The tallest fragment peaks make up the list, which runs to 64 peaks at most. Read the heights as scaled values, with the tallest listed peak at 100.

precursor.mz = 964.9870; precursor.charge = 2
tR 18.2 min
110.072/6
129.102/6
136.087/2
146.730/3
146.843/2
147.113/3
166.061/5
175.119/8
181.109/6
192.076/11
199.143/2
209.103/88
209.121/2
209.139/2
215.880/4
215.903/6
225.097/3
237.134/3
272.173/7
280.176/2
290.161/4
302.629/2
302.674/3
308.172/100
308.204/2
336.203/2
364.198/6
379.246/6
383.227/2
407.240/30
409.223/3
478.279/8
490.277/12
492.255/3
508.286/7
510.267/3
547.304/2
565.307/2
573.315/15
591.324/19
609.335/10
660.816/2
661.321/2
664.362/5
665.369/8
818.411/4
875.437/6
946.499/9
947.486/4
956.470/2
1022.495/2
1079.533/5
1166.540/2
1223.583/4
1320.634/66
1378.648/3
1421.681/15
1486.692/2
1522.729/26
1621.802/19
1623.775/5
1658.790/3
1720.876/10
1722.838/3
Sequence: AHVVTTPGSGFGPGGEGFVR
Chance of being right: 0.99
Mods: none
Chemical formula: C86H129N25O26
Explained intensity: 78%
Cleavages seen: 12 of 19
Observed mass: 1927.959 Da
Order taken from the database: A1-H2, G8-S9, P13-E16, G17-V19
Fragment matches: {"110.07": "immonium H", "175.12": "y1", "181.11": "a2", "199.14": "VV internal", "209.10": "b2", "209.14": "HV-CO internal", "237.13": "HV internal", "280.18": "a3", "290.16": "b3-H2O", "308.17": "b3", "336.20": "HVV internal", "379.25": "a4", "407.24": "b4", "478.28": "y4", "490.28": "b5-H2O", "508.29": "b5", "591.32": "b6-H2O", "609.34": "b6", "660.82": "y14++", "661.32": "y14++ M+1", "818.41": "y8", "875.44": "y9", "956.47": "precursor-NH3++", "1022.50": "y10", "1079.53": "y11", "1223.58": "y13", "1320.63": "y14", "1421.68": "y15", "1522.73": "y16", "1621.80": "y17", "1720.88": "y18"}

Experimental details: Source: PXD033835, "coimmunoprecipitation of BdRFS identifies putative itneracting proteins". This sample is of Brachypodium distachyon origin. Cleavage enzyme: trypsin. Spectra from Q Exactive HF, fragmentation method HCD.